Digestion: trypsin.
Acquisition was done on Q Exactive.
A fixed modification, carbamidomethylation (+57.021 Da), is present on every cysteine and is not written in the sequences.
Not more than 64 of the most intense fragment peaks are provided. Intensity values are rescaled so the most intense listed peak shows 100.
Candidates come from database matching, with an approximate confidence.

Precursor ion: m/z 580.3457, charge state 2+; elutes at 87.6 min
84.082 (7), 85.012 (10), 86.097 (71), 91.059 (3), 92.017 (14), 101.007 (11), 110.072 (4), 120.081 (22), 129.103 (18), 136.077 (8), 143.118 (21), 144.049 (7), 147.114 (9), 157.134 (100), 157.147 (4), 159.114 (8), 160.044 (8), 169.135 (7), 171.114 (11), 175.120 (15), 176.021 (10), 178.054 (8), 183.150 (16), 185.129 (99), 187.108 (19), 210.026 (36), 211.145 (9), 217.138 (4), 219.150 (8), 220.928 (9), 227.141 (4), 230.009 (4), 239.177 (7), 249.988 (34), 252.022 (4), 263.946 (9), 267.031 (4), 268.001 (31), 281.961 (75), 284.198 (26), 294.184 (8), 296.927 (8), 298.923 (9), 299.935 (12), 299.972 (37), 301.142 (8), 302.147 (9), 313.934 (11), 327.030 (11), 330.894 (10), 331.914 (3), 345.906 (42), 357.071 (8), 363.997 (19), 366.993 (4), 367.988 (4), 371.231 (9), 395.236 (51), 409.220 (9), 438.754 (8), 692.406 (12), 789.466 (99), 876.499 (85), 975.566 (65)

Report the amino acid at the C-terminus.
Arginine, symbol R.

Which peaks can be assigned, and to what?
y1 +R 175.12, y3 +AY 409.22, y6 +IGL 692.41, y7 +P 789.47, y7 2+ 395.24, y8 +S 876.50, y8 2+ 438.75, y9 +V 975.57, b2 +AI 185.13, b3 +V 284.20, b4 +S 371.23, a2 157.13, internal IG-CO 143.12, internal VS-CO 159.11, internal IG 171.11, internal PI-CO 183.15, internal VS 187.11, internal PI 211.15, L/I immonium 86.10, Y immonium 136.08

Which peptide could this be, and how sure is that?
{"AIVSPIGLAYR": "firm, 99%"}

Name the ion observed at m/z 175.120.
The ion y1 accounts for m/z 175.120: the last residue (R), charge 1+.